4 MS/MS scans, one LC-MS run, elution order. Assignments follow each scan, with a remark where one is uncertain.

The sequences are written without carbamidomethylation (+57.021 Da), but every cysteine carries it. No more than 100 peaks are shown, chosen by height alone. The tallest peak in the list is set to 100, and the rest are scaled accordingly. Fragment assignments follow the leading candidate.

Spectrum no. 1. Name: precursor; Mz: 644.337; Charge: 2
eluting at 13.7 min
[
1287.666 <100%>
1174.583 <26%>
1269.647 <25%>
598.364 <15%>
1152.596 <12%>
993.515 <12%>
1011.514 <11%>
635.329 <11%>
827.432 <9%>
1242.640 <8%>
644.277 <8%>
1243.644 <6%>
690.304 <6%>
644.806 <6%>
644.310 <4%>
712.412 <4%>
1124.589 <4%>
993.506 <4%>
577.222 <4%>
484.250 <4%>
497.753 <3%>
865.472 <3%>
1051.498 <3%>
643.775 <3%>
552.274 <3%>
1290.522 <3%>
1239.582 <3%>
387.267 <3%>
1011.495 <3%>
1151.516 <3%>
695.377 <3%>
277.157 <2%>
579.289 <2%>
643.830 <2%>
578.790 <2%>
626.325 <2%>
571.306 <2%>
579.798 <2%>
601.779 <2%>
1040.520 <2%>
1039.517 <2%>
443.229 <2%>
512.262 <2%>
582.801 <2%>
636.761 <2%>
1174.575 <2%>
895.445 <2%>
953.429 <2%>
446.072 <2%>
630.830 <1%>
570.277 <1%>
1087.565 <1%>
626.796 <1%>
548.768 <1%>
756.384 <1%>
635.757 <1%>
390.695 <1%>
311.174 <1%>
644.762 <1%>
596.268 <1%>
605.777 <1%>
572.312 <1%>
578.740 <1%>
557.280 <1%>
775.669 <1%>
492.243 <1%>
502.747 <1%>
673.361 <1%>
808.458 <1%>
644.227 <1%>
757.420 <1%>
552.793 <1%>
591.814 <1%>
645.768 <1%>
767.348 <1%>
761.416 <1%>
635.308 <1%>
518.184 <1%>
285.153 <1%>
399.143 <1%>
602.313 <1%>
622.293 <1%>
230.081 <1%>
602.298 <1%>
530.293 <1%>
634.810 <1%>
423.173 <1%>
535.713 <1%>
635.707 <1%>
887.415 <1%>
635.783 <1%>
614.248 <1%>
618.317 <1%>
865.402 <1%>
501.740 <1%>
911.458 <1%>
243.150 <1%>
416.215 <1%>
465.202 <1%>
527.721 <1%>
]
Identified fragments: y3 +VLR 387.27; y5 +PN 598.36; y6 +N 712.41; y7 +D 827.43; y9 +T[-18.0106]T 1011.51; y10 +Y 1174.58; b2 +LY 277.16; b6 690.30; y6-NH3 695.38; y8-NH3 911.46; y9-H2O 993.52; y9-NH3^2+ 497.75; y10-H2O^2+ 578.79; y10-NH3^2+ 579.29; b4-H2O 443.23; precursor-H2O^2+ 635.33; precursor 1287.67
Peptide call: LYT[-18.0106]TDNPNVLR 0.50 or LYTT[-18.0106]DNPNVLR 0.40
The doubt is over which residue is modified.
Protein match: Phosphoribosylaminoimidazole-succinocarboxamide synthase (purC, B2UP00); Species: Akkermansia muciniphila

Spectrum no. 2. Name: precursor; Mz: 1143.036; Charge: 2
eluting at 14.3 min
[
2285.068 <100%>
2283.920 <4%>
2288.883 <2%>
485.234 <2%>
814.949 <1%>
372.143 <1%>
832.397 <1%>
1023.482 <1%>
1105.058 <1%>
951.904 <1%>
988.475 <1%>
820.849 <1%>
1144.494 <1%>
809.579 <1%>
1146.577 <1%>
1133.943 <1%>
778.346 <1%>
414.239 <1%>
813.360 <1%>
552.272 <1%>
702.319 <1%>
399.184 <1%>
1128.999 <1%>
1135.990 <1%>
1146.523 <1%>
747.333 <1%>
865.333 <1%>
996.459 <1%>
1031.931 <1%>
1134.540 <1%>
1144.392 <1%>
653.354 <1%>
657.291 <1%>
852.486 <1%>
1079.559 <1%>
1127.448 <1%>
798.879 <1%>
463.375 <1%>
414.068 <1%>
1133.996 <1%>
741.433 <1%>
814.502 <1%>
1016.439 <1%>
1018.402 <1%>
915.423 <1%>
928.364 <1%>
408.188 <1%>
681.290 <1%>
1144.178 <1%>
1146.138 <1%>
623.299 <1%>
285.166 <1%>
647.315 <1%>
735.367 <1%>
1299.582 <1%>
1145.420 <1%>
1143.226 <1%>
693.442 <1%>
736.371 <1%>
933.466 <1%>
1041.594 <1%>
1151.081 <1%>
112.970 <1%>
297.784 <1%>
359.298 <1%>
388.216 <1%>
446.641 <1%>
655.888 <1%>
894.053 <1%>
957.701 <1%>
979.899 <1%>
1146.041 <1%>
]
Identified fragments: y7 681.29; y8 +P 778.35; y9 +H 915.42; y16^2+ 832.40; b4 485.23; b6 +HL 735.37; b8 +PT 933.47; precursor-NH3^2+ 1134.54; precursor 2285.07; b6 isotope 736.37
Peptide call: NQEIHLPTPNPEHPYGGGN[+0.9840]GR 0.45

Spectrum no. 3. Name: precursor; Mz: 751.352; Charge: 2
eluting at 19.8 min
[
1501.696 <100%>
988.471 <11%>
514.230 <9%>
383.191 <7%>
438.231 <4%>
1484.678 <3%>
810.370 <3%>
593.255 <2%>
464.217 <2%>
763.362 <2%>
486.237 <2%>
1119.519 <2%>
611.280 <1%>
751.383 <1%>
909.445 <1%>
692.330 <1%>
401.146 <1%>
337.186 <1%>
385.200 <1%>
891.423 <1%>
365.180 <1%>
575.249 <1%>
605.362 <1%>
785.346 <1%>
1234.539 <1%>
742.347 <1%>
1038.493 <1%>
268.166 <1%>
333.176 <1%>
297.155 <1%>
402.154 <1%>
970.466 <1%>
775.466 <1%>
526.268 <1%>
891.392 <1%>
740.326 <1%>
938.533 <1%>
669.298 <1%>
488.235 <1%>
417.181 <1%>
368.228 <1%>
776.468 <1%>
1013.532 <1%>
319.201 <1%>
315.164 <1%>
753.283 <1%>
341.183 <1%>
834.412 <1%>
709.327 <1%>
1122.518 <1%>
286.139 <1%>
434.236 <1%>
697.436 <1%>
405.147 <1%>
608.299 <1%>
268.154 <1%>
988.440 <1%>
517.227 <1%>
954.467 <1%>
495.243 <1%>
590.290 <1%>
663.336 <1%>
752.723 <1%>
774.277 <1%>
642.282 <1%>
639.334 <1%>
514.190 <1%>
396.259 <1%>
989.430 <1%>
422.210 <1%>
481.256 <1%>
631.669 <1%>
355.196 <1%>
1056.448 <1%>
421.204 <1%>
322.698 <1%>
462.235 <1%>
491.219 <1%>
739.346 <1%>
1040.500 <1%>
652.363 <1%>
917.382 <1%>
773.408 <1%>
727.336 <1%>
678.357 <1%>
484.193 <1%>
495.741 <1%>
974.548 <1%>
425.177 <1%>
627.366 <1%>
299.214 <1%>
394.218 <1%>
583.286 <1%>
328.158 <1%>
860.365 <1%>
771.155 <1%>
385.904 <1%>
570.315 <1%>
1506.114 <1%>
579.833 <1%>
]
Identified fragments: y3 +EGK 333.18; y4 +M 464.22; y5 +E 593.26; y6 +V 692.33; y7 +A 763.36; y8 +A 834.41; y9 +G 891.42; y10 +P 988.47; y11 +M 1119.52; y12 +D 1234.54; b3 +PGI 268.17; b4 +D 383.19; b5 +M 514.23; b6 +P 611.28; b8 +GA 739.35; b9 +A 810.37; b10 +V 909.45; b11 +E 1038.49; y3-H2O 315.16; y5-H2O 575.25; y10-H2O 970.47; y10-NH3^2+ 486.24; b4-H2O 365.18; a4 355.20; a6 583.29; precursor-H2O^2+ 742.35; precursor 1501.70; int GID 286.14; int PGAA 297.16; int DMPG 401.15; int GIDM 417.18
Peptide call: PGIDMPGAAVEMEGK 0.99
Elemental formula: C63H104N16O22S2; Calculated mass: 1500.6953 Da; Protein match: N-acetylglucosamine-6-phosphate deacetylase (Amuc_0948, B2UQP5); Species: Akkermansia muciniphila

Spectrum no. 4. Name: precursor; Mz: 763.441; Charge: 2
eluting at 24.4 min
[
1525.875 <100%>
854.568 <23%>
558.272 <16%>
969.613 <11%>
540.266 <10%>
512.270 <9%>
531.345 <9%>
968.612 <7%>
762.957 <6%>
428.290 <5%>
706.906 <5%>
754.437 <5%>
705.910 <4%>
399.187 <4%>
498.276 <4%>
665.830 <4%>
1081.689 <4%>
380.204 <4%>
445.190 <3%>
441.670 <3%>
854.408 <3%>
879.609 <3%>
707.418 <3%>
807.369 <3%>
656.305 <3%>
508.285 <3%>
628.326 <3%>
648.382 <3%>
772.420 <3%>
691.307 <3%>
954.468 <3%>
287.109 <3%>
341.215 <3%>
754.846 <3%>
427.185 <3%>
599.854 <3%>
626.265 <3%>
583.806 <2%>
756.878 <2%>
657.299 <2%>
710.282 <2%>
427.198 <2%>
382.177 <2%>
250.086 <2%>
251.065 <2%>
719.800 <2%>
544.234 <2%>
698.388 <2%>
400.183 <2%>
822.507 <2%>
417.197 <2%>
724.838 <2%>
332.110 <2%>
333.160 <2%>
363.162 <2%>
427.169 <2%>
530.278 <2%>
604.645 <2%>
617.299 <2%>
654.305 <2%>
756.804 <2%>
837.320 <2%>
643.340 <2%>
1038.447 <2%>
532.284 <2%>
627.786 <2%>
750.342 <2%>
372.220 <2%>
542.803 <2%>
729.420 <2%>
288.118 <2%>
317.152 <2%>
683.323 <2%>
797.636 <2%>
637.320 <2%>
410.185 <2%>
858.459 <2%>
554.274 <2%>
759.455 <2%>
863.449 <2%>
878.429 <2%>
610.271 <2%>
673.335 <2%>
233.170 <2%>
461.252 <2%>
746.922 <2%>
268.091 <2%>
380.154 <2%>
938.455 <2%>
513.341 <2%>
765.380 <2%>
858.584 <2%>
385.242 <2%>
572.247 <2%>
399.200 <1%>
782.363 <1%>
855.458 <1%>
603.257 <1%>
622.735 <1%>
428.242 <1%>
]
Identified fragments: y5 531.35; y8 +PII 854.57; y9 +N 968.61; y10 +I 1081.69; b3 +EN[+0.9840]S 332.11; b4 +I 445.19; b5 +I 558.27; y5-H2O 513.34; b4-H2O 427.19; b5-H2O 540.27; b6-H2O 654.31; a4 417.20; a5 530.28; precursor-H2O^2+ 754.44; precursor 1525.88; int IIN 341.22; int ILTG 385.24
Peptide call: EN[+0.9840]SIINPIILTGIK 0.65

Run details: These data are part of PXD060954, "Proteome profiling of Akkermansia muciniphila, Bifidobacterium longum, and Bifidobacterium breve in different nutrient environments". This sample is of Akkermansia muciniphila ATCC BAA-835 origin. The study asks how glycans shape growth and protein expression of Akkermansia muciniphila, Bifidobacterium breve and Bifidobacterium longum in monoculture and pairwise co-culture. Cultures were grown anaerobically for 24 h in BHI base medium alone or with glucose + N-acetylglucosamine, mucin or arabinoxylan, with three biological replicates each, and analysed by label-free proteomics. Experimental condition: strain: ATCC BAA-835; treatment: monoculture; medium: BHI base medium; material: cell pellet; time: 24 h. The proteins had been digested by trypsin. The mass spectrometer was timsTOF Pro.